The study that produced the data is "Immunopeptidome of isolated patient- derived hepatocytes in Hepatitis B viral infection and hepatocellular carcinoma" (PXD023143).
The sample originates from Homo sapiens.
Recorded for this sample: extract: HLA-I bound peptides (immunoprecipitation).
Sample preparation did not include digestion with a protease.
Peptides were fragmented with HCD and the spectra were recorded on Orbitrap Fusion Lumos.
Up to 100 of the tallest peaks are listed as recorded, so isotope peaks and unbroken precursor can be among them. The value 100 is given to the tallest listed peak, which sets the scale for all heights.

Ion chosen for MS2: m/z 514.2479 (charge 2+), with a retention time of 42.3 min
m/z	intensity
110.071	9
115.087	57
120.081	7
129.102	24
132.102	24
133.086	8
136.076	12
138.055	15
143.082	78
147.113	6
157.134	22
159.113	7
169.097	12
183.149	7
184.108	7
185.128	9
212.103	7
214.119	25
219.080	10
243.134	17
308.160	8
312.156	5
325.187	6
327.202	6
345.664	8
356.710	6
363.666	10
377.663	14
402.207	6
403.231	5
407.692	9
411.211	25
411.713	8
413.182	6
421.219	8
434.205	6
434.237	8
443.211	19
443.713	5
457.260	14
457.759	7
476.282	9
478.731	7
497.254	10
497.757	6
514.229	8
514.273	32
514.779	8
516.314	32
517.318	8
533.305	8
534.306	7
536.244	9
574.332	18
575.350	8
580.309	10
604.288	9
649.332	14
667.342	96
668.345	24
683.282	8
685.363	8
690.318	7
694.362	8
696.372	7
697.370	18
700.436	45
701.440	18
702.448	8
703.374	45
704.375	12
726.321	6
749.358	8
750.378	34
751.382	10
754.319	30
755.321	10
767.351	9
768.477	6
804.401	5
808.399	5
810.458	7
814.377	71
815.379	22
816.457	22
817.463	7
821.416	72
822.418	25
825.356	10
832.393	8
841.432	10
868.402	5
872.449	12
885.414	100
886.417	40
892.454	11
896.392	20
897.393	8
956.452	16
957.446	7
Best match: AAAM(ox)SRYEL (confident, 99%)
Modified residues: oxidation on M4
Precursor mass error: +0.8 ppm
Share of listed intensity explained: 55%
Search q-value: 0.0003
Source protein: Apolipoprotein B-100 (APOB, P04114)
Residues: 123-131
Organism: Homo sapiens
Peak annotations: 885.414: y7 | 667.342: y5 | 143.082: b2 | 821.416: y7-CH4SO | 814.377: y6 | 115.087: a2 | 886.417: y7 isotope | 750.378: y6-CH4SO | 214.119: b3 | 411.211: y7-CH4SO++ | 822.418: y7-CH4SO isotope | 132.102: y1 | 668.345: y5 isotope | 815.379: y6 isotope | 896.392: b8 | 443.211: y7++ | 243.134: y2-H2O | 956.452: y8 | 649.332: y5-H2O | 136.076: immonium Y | 892.454: y8-CH4SO | 751.382: y6-CH4SO isotope | 580.309: y4 | 219.080: internal AM(ox) | 407.692: y6++ | 536.244: internal SRYE | 767.351: b7 | 604.288: b6 | 832.393: b8-CH4SO | 897.393: b8 isotope | 411.713: y7-CH4SO++ isotope | 478.731: y8++ | 434.205: y7-H2O++ | 868.402: a8 | 443.713: y7++ isotope